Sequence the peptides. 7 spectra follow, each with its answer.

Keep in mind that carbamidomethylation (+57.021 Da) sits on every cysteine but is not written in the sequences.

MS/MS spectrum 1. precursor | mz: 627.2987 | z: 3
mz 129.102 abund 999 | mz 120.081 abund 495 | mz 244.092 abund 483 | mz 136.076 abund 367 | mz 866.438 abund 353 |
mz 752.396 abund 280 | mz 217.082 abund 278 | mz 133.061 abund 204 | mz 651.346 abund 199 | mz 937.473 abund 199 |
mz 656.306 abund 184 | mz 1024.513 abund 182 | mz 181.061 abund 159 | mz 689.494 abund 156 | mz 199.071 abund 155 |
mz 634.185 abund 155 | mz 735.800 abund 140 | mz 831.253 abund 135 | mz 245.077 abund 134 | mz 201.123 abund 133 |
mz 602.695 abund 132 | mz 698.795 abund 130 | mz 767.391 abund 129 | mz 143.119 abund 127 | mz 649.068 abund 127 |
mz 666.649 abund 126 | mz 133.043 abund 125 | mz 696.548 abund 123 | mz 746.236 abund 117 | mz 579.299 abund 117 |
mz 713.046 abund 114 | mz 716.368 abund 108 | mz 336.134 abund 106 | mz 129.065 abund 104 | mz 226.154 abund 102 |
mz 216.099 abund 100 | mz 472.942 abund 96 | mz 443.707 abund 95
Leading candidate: DQLNNAEASANTYRAEL
Match probability: 0.90
Modified residues: none | Cleavages seen: 7 of 16 | From protein: Nucleoprotein TPR (LOC113495827, A0A7E5VQQ7) | Position in protein: 1054-1070
Assignments: 136.076 immonium Y | 216.099 a2 | 244.092 b2 | 651.346 y5 | 656.306 b6 | 752.396 y6 | 866.438 y7 | 937.473 y8 | 1024.513 y9

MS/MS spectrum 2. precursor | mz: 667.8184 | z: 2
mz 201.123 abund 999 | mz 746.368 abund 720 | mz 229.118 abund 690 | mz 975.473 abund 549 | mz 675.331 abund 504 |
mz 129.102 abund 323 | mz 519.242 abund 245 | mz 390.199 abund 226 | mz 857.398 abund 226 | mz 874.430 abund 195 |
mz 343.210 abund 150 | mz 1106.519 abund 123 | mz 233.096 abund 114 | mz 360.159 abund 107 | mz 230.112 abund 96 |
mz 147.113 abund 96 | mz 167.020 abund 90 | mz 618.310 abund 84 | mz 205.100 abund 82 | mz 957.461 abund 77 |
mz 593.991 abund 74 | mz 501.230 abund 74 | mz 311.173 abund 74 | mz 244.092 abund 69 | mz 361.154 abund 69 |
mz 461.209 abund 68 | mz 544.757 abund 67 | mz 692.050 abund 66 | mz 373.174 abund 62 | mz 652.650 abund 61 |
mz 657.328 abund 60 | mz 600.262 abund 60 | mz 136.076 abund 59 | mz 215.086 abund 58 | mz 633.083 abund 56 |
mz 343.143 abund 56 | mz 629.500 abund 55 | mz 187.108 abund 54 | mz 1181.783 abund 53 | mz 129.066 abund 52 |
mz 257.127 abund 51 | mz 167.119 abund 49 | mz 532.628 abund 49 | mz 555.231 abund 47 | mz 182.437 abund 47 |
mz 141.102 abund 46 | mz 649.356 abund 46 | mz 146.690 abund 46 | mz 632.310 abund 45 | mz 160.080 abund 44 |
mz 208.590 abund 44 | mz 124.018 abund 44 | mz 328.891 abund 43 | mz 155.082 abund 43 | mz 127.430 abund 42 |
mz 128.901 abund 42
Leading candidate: DLMTQAGVENEK
Match probability: 0.99
Modified residues: none | Cleavages seen: 9 of 11 | From protein: Heat shock factor-binding protein 1 (LOC113493208, A0A7E5VEX7) | Position in protein: 72-83
Assignments: 129.066 int(AG) | 129.102 y1-H2O | 147.113 y1 | 201.123 a2 | 205.100 int(MT-CO) | 215.086 int(MT-H2O) | 229.118 b2 | 230.112 int(TQ) | 233.096 int(MT) | 244.092 int(EN) | 257.127 int(QAG) | 343.143 int(MTQ-H2O) | 360.159 b3 | 361.154 int(MTQ) | 373.174 y3-NH3 | 390.199 y3 | 461.209 b4 | 501.230 y4-H2O | 519.242 y4 | 544.757 y10-H2O^2+ | 618.310 y5 | 675.331 y6 | 746.368 y7 | 857.398 y8-NH3 | 874.430 y8 | 957.461 y9-H2O | 975.473 y9 | 1106.519 y10

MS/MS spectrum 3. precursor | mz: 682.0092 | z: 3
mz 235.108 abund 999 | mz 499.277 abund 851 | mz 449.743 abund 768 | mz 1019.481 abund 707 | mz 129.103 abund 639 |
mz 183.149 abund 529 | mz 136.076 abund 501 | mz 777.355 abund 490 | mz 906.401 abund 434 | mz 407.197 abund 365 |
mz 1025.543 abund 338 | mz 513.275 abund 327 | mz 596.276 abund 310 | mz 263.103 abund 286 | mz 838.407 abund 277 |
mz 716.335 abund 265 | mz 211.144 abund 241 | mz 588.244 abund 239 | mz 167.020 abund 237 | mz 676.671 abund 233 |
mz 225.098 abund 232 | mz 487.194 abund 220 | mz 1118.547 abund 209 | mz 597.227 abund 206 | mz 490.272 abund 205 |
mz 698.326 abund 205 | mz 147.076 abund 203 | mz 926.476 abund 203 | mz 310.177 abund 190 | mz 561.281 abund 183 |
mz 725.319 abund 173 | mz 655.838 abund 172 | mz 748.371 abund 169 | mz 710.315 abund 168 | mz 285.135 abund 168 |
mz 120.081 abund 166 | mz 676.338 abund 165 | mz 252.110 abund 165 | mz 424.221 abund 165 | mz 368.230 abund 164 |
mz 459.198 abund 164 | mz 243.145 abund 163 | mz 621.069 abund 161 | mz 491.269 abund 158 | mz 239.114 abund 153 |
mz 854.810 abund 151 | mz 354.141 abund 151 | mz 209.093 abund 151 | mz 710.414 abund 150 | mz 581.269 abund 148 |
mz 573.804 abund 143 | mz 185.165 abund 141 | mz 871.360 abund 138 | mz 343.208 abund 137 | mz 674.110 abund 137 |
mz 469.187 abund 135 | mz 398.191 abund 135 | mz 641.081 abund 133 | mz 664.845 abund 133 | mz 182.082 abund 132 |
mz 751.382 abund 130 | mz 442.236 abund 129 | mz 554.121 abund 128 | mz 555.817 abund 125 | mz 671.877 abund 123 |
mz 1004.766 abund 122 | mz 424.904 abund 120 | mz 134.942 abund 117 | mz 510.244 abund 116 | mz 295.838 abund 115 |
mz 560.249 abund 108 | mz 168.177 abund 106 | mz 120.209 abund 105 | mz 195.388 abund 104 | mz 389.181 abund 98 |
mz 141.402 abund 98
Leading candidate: DFSHTKPIVIESEHNKY
Match probability: 0.99
Modified residues: none | Cleavages seen: 13 of 16 | From protein: GATOR complex protein NPRL3 (LOC113496034, A0A7E5VRX3) | Position in protein: 515-531
Assignments: 120.081 immonium F | 136.076 immonium Y | 147.076 y2-NH3^2+ | 182.082 y1 | 183.149 int(PI-CO) | 211.144 int(PI) | 225.098 int(SH) | 235.108 a2 | 239.114 int(HT) | 243.145 int(NK) | 252.110 int(HN) | 263.103 b2 | 310.177 y2 | 354.141 int(SEH) | 389.181 y6^2+ | 398.191 b7-H2O^2+ | 407.197 b7^2+ | 424.221 y3 | 459.198 a4 | 469.187 b4-H2O | 487.194 b4 | 510.244 y8^2+ | 513.275 b9^2+ | 560.249 a5 | 561.281 y4 | 588.244 b5 | 655.838 y11-H2O^2+ | 664.845 y11^2+ | 676.338 precursor-NH3^3+ | 676.671 precursor-NH3^3+ isotope | 698.326 b6-H2O | 716.335 b6 | 777.355 y6 | 906.401 y7 | 926.476 b8 | 1019.481 y8 | 1025.543 b9 | 1118.547 y9

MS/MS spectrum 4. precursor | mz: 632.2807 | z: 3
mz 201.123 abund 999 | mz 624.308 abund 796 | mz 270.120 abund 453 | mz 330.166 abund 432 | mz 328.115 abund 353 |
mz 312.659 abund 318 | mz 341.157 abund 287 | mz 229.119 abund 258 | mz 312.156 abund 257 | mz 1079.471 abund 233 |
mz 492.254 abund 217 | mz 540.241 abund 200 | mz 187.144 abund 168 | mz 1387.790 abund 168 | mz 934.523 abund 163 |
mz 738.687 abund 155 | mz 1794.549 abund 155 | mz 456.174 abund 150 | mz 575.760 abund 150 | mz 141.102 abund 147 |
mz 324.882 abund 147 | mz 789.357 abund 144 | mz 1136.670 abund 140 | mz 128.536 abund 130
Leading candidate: DLTLDEEPDDQPSVAHN
Match probability: 0.90
Modified residues: none | Cleavages seen: 6 of 16 | From protein: Longitudinals lacking protein-like isoform X1 (LOC113498135, A0A7E5VZW9) | Position in protein: 207-223
Assignments: 201.123 a2 | 229.119 b2 | 270.120 y2 | 312.156 b3-H2O | 312.659 y6^2+ | 328.115 int(PDD) | 330.166 b3 | 341.157 y3 | 456.174 int(PDDQ) | 492.254 int(PSVAH) | 540.241 y10^2+ | 624.308 y6 | 1079.471 y10

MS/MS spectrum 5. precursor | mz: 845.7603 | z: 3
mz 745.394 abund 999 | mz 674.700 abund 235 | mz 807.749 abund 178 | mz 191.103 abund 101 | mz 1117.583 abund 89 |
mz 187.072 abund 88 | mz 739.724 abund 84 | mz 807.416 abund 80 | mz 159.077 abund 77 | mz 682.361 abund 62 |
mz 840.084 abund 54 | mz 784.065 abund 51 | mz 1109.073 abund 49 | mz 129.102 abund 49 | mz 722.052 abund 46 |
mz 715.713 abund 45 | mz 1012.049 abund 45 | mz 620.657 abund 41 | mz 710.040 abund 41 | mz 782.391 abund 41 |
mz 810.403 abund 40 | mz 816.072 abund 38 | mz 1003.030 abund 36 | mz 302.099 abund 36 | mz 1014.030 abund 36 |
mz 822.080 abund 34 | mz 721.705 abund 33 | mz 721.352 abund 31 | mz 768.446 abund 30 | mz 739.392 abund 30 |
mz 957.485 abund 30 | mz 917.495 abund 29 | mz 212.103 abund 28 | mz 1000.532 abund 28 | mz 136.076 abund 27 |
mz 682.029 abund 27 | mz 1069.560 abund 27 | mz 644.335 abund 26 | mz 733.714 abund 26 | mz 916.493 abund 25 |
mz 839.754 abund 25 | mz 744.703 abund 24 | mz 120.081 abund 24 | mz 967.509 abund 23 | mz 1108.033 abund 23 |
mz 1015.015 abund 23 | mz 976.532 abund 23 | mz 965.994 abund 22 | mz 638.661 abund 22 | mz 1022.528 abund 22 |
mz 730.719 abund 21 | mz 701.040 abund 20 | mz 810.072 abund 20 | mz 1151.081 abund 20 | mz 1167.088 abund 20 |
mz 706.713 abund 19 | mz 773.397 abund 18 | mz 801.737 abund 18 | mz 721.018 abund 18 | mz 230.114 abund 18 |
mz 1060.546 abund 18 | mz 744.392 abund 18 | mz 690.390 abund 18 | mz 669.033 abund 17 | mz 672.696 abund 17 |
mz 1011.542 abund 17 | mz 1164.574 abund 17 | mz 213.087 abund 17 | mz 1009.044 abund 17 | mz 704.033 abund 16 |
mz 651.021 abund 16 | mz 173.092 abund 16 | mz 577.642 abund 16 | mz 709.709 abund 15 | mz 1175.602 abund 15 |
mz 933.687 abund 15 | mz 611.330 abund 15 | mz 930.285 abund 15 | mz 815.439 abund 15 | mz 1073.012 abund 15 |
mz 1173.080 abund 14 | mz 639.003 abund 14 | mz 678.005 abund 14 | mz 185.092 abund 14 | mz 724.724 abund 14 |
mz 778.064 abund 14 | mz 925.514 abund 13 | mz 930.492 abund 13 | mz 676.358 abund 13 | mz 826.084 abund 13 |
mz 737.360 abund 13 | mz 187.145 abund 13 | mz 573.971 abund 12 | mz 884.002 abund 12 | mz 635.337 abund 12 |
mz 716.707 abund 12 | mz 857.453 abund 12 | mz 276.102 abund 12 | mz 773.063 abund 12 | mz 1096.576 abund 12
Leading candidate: DADPDATGQERHARRLLEEALTA
Match probability: 0.90
Modified residues: none | Cleavages seen: 8 of 22 | From protein: Ankyrin repeat domain-containing protein 17 isoform X1 (LOC113496677, A0A7E5VUF2) | Position in protein: 1050-1072
Assignments: 159.077 a2 | 173.092 y2-H2O | 187.072 b2 | 191.103 y2 | 302.099 b3 | 690.390 y12^2+ | 745.394 y20^3+ | 768.446 y13^2+ | 807.416 y22^3+ | 807.749 y22^3+ isotope | 839.754 precursor-H2O^3+ | 840.084 precursor-NH3^3+ | 916.493 y16-H2O^2+ | 925.514 y16^2+ | 967.509 y17-NH3^2+ | 1003.030 y18-NH3^2+ | 1011.542 y18^2+ | 1060.546 y19-NH3^2+ | 1108.033 b20-NH3^2+ | 1109.073 y20-NH3^2+ | 1117.583 y20^2+ | 1164.574 b21-NH3^2+ | 1173.080 b21^2+

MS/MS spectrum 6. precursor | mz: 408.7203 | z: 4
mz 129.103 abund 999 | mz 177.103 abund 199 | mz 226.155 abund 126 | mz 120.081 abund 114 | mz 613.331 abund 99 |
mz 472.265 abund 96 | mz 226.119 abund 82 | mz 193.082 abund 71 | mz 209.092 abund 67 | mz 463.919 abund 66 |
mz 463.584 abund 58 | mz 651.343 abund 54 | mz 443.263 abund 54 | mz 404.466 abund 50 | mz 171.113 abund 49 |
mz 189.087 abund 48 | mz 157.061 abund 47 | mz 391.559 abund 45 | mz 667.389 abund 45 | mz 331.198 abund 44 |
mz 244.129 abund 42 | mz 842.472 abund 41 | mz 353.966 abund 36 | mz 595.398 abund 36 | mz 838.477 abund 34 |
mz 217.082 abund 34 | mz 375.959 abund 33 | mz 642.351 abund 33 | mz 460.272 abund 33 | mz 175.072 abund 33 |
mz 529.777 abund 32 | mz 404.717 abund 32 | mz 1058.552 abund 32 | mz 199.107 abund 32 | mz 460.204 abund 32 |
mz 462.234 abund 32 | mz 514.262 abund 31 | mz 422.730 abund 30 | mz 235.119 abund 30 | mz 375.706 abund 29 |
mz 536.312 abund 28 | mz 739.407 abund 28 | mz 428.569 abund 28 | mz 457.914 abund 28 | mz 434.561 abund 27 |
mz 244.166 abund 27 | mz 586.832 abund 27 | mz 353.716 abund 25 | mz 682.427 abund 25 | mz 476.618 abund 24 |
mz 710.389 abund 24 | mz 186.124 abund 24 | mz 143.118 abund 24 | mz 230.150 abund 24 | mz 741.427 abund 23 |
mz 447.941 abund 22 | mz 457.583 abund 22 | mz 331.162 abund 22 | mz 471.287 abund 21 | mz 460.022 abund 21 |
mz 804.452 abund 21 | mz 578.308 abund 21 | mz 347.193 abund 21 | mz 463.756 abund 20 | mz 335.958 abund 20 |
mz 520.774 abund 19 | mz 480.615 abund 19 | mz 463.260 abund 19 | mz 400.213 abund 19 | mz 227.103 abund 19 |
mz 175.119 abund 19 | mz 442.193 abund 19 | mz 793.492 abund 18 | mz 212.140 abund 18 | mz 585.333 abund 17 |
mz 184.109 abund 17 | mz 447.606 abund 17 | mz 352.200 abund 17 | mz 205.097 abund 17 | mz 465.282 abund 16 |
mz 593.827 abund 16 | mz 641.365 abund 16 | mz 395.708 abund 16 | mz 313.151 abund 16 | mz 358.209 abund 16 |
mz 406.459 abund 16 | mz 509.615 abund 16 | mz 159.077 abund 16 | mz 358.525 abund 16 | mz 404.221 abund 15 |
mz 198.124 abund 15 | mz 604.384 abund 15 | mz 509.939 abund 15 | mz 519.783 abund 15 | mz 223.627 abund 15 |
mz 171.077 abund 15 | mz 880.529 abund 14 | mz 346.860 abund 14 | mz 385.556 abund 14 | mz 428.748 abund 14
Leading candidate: DKSETKVERVEPKS
Match probability: 0.99
Modified residues: none | Cleavages seen: 10 of 13 | From protein: Uncharacterized protein LOC113496134 (LOC113496134, A0A7E5VRY9) | Position in protein: 792-805
Assignments: 226.119 b2-H2O | 227.103 b2-NH3 | 244.129 b2 | 313.151 b3-H2O | 331.162 b3 | 331.198 y3 | 358.209 y6^2+ | 358.525 b9^3+ | 391.559 y10^3+ | 404.221 precursor-H2O^4+ | 404.466 precursor-NH3^4+ | 404.717 precursor-NH3^4+ isotope | 422.730 y7^2+ | 434.561 b11^3+ | 442.193 b4-H2O | 460.204 b4 | 463.260 y8-H2O^2+ | 463.584 y12^3+ | 463.756 y8-NH3^2+ | 463.919 y12^3+ isotope | 472.265 y8^2+ | 509.615 b13^3+ | 536.312 y9^2+ | 578.308 b10-NH3^2+ | 586.832 y10^2+ | 642.351 y11-H2O^2+ | 651.343 b11^2+

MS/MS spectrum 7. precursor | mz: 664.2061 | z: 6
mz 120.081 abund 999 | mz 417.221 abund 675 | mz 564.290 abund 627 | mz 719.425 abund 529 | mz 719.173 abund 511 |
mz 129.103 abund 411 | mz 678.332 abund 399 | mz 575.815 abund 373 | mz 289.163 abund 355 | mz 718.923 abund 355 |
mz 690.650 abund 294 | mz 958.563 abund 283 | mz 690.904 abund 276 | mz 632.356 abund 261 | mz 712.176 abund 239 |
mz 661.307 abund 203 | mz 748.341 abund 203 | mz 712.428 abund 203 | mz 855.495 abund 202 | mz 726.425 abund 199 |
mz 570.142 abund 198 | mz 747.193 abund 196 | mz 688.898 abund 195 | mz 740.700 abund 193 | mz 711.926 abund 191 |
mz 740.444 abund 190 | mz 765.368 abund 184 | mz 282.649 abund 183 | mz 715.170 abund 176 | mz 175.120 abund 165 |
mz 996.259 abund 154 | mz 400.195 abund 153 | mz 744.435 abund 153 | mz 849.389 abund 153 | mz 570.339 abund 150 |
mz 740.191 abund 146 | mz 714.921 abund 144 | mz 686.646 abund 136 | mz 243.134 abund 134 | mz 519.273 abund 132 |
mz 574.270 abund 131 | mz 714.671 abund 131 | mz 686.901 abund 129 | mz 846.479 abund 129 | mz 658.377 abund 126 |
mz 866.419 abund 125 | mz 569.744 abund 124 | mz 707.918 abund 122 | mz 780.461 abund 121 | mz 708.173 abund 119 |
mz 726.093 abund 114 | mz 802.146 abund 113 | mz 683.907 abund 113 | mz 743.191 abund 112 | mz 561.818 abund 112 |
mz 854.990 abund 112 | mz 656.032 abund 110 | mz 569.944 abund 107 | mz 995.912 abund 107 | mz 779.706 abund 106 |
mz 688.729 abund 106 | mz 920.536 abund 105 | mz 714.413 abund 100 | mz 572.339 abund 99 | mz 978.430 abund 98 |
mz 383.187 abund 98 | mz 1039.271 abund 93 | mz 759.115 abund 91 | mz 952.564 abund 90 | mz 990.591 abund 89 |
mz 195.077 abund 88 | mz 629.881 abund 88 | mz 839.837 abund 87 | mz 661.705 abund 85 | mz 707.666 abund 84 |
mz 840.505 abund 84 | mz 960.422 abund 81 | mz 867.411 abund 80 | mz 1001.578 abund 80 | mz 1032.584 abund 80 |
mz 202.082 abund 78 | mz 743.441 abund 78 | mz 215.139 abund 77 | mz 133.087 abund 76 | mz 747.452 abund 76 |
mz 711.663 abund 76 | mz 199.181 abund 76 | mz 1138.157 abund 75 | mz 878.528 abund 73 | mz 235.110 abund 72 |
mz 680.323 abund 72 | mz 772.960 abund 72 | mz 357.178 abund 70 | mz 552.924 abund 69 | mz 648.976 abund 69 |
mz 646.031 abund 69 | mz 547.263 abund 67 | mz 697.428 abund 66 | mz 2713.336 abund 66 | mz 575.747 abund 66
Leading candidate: DSLKQKAEHLIIKGFPEKIVKLNELLETSNFQNR
Match probability: 0.90
Modified residues: none | Cleavages seen: 16 of 33 | From protein: Proteasome activator complex subunit 3 isoform X1 (LOC113498463, A0A7E5W0X8) | Position in protein: 19-52
Assignments: 120.081 immonium F | 175.120 y1 | 202.082 int(SN) | 215.139 int(EL-CO) | 243.134 int(EL) | 282.649 y4^2+ | 289.163 y2 | 357.178 int(LNE) | 383.187 y6^2+ | 400.195 y3-NH3 | 417.221 y3 | 519.273 b9^2+ | 547.263 y4-NH3 | 564.290 y4 | 570.339 b15^3+ | 575.815 b10^2+ | 632.356 b11^2+ | 661.307 y5-NH3 | 678.332 y5 | 688.898 b12^2+ | 726.093 b19^3+ | 726.425 b19^3+ isotope | 744.435 b13-NH3^2+ | 748.341 y6-NH3 | 759.115 b20^3+ | 765.368 y6 | 846.479 b15-NH3^2+ | 849.389 y7-NH3 | 854.990 b15^2+ | 855.495 b15^2+ isotope | 866.419 y7 | 920.536 b24^3+ | 978.430 y8-NH3 | 995.912 b26^3+ | 1138.157 b20^2+

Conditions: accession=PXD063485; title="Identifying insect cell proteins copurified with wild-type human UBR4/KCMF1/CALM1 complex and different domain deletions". The sample was sourced from Trichoplusia ni. Sample conditions: strain: High Five cells; material: purified recombinant human UBR4/KCMF1/CALM1 complex with copurified insect proteins; extract: HisTrap affinity and size-exclusion purification. Peptides were produced with Asp-N as the protease. Spectra were acquired by HCD fragmentation; the instrument was Orbitrap Exploris 480.